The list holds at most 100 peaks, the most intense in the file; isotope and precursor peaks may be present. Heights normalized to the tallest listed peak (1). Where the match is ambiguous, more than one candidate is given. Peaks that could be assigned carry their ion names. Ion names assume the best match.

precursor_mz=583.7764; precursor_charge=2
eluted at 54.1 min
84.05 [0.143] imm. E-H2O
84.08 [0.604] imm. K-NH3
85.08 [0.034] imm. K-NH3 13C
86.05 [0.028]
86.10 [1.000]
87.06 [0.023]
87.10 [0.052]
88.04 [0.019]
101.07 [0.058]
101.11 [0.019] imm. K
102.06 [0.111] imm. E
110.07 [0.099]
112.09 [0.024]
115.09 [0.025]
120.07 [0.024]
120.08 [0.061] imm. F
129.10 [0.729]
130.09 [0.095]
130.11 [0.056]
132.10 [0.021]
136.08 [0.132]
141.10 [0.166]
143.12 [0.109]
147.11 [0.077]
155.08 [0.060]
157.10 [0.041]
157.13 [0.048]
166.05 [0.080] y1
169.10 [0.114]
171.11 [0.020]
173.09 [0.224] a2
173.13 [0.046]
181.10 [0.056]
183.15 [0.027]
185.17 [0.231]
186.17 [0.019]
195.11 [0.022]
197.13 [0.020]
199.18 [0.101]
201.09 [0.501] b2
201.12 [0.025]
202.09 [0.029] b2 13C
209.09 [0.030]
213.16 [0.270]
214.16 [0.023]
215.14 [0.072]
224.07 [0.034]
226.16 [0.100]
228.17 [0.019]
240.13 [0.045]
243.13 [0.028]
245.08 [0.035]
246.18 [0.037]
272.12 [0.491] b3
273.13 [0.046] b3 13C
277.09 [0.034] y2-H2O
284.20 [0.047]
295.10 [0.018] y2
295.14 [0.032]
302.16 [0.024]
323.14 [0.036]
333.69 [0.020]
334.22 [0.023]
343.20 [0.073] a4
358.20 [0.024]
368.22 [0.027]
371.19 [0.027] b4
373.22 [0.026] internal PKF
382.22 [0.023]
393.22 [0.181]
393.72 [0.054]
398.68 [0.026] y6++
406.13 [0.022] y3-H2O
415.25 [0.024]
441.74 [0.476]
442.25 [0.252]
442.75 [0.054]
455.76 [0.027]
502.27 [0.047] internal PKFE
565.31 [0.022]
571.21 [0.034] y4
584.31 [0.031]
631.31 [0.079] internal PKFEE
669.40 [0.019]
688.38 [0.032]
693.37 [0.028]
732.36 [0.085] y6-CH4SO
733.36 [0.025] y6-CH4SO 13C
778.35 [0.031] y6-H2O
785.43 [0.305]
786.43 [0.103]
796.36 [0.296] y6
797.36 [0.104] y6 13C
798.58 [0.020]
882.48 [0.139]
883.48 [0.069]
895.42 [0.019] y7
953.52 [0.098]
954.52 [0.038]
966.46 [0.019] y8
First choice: AEAVPKFEEM[+15.9949] (almost certain)
Formula: C51H79N11O18S
Theoretical neutral mass: 1165.5325 Da
Precursor mass error: +4.9 ppm
Explained intensity: 34%
Bond coverage: 6 of 9
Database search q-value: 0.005
From protein: RNA guanine-N7 methyltransferase activating subunit (RAMAC, Q9BTL3)
Protein positions: 5-14
Organism: Homo sapiens
Precursor neutral mass: 1165.538 Da
Order not shown by the fragments: A1-E2, P5-K6, F7-E8

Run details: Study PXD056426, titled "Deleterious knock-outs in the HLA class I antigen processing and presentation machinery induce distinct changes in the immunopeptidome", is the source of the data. Organism(s): Homo sapiens. Sample details: strain: HAP1; material: cultured cells; extract: HLA class I immunopeptides (W6/32 immunoprecipitation). Digestion: none; peptides measured without protease treatment. Data were collected with HCD fragmentation on Q Exactive HF.